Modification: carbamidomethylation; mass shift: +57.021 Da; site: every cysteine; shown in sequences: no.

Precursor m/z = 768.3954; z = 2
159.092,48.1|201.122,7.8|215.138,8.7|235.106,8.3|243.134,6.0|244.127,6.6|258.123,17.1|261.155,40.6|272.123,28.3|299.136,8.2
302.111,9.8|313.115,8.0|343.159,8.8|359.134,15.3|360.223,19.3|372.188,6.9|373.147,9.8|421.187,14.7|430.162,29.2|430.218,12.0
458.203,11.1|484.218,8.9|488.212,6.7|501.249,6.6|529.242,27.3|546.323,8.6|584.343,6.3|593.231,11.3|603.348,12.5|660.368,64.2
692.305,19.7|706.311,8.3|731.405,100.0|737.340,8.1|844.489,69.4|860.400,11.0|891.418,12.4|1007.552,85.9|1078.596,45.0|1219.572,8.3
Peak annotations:
imm. W 159.092
int AY 235.106
a3 244.127
int WA 258.123
y2 261.155
b3 272.123
int DW 302.111
int GDW 359.134
y3 360.223
int WAY 421.187
b4 458.203
a5 501.249
b5 529.242
y5 546.323
y6 603.348
y7 660.368
b6 692.305
y8 731.405
y9 844.489
y10 1007.552
y11 1078.596
Proposed sequence: VGDWAYIAGGSVVNK (prob. 99%)
Chemical formula: C70H106N18O21
Calculated monoisotopic mass: 1534.7780 Da
Error: -1.1 ppm
Share of listed intensity explained: 78%
Cleavages seen: 10 of 14
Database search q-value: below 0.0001
From protein: Bifunctional protein GlmU (glmU, O66863)
Location: 422-436
Protein's organism: Aquifex aeolicus
Stretches of unproven order: V1-D3, S11-V12, N14-K15

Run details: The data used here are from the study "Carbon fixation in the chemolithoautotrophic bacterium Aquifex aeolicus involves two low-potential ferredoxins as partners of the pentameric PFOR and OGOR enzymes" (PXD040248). The sample was sourced from Aquifex aeolicus. The sample: strain: VF5; material: cells; medium: SME mineral medium with H2/CO2 and thiosulfate; time: late exponential phase; extract: soluble fraction. Enzyme: trypsin. Acquired on Q Exactive with HCD.